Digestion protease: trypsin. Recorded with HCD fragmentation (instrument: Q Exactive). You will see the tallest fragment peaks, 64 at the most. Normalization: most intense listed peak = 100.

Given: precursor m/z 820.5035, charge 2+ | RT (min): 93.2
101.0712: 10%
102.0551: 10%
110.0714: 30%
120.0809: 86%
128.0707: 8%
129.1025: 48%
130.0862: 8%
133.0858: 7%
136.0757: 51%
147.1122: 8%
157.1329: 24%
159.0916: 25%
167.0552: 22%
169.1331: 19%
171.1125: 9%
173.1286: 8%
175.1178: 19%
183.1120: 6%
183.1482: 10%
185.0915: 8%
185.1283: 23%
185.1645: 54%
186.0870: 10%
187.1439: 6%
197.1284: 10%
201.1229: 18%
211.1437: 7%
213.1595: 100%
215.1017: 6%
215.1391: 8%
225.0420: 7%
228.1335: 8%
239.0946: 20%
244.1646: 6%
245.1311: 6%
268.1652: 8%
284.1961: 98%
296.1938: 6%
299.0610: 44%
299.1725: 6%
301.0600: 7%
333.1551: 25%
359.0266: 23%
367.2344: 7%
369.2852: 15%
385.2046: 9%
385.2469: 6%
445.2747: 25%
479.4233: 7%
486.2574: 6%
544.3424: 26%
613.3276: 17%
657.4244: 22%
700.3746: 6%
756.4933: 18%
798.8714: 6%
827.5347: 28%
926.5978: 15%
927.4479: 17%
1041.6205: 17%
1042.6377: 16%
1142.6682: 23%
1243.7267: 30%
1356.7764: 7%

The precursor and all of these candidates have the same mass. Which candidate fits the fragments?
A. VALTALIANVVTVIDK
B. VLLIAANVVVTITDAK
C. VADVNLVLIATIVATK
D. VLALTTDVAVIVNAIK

Result: D, VLALTTDVAVIVNAIK. Matches among the b and y ions: 4 for A, 2 for B, 3 for C and 12 for D.

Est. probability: 99%
Peak identities: 129.1025 [y1-H2O] | 130.0862 [y1-NH3] | 147.1122 [y1] | 185.1645 [a2] | 213.1595 [b2] | 284.1961 [b3] | 299.1725 [int NAI] | 385.2046 [int DVAV] | 445.2747 [y4] | 544.3424 [y5] | 657.4244 [y6] | 756.4933 [y7] | 827.5347 [y8] | 926.5978 [y9] | 1041.6205 [y10] | 1142.6682 [y11] | 1243.7267 [y12]